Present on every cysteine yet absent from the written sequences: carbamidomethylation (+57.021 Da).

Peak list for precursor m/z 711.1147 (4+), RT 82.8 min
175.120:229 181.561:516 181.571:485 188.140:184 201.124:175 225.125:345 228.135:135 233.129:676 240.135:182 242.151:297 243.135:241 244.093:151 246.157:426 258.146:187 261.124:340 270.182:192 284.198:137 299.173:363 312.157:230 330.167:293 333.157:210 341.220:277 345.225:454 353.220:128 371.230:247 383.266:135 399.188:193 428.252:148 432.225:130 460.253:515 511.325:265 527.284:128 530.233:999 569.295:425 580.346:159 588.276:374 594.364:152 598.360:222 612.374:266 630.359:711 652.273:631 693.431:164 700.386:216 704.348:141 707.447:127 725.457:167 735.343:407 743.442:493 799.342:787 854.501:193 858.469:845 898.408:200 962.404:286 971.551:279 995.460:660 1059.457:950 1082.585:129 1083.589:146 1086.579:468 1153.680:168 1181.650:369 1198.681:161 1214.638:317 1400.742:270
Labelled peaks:
175.120  y1
225.125  b2-NH3
242.151  b2
246.157  y2
333.157  QFG internal
341.220  b3
353.220  VK(ac)T-H2O internal
371.230  VK(ac)T internal
432.225  QFGV internal
511.325  b4
530.233  y9^2+
588.276  y6-CH4SO
594.364  b5-H2O
612.374  b5
652.273  y6
707.447  b6-H2O
725.457  b6
735.343  y7-CH4SO
799.342  y7
854.501  b7
898.408  y8-CH4SO
962.404  y8
995.460  y9-CH4SO
1059.457  y9
1082.585  b9
1083.589  b9 iso1
1086.579  b18-H2O^2+
1181.650  b10
Best candidate: LQVK(ac)TLENNVK(ac)QFGVPYFGM(ox)SDAR (confidence 85%)
Theoretical neutral mass: 2840.4167 Da
Precursor mass error: +4.6 ppm
Intensity explained: 48%
Bond coverage: 14 of 23
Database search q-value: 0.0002
Source protein: 3-isopropylmalate dehydratase (LEU1, P07264)
Organism: Saccharomyces cerevisiae
Observed mass: 2840.430 Da

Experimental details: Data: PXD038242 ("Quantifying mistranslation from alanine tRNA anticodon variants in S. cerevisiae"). organism=Saccharomyces cerevisiae. Sample details: material: cells; medium: medium lacking leucine and uracil. The digest was prepared with trypsin. MS2 spectra: HCD, acquired on Orbitrap Eclipse.